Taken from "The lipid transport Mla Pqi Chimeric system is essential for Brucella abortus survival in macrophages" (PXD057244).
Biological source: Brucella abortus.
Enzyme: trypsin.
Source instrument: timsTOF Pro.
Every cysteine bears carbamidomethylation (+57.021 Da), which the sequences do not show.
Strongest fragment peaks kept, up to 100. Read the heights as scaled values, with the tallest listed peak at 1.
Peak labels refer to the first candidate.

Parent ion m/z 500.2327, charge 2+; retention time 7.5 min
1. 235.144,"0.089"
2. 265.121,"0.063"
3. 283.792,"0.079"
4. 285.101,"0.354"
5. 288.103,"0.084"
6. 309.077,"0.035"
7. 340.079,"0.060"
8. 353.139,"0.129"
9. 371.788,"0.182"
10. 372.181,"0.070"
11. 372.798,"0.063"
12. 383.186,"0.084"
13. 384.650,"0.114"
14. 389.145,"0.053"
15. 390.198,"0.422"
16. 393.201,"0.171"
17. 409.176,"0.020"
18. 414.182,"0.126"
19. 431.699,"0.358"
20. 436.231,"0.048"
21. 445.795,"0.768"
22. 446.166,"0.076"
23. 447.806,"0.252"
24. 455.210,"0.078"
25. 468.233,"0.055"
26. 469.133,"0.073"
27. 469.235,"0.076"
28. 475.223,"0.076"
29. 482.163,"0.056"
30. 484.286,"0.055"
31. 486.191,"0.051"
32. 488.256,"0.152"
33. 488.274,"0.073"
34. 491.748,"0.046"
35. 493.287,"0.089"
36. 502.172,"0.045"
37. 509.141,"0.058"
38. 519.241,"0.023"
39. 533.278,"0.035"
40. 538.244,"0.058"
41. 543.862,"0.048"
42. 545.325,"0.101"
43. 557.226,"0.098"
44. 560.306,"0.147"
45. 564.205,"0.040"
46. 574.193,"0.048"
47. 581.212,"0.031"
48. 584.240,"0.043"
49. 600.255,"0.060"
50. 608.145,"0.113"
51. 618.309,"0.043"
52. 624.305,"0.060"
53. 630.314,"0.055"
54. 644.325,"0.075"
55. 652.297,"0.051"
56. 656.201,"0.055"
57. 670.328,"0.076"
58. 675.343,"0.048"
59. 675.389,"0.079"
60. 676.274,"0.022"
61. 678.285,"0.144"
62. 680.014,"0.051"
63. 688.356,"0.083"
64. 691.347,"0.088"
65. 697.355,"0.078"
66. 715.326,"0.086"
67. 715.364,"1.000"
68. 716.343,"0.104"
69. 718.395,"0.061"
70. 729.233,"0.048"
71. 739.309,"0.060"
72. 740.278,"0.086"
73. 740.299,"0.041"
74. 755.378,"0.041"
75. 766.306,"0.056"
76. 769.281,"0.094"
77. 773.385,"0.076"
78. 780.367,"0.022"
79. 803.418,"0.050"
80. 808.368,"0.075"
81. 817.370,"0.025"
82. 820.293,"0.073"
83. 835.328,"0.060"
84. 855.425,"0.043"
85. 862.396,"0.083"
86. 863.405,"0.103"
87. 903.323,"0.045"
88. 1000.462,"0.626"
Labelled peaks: 715.364 y7; 390.198 y4; 431.699 y8^2; 285.101 b2; 862.396 y8; 455.210 int. PVEE; 697.355 y7-H2O; 739.309 b6; 468.233 precursor-CH4SO^2; 618.309 y6; 519.241 y5
Candidate: HM(+15.99)PVEEGGK, 0.99
Modified residues: oxidation on M2 | Precursor mass error: +1.7 ppm | Bond coverage: 6 of 8 | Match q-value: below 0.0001 | From protein: CBS domain protein (BruAb1_1258, Q57CN8) | Observed mass: 998.451 Da | Order not fixed by the main ion series: G7-K9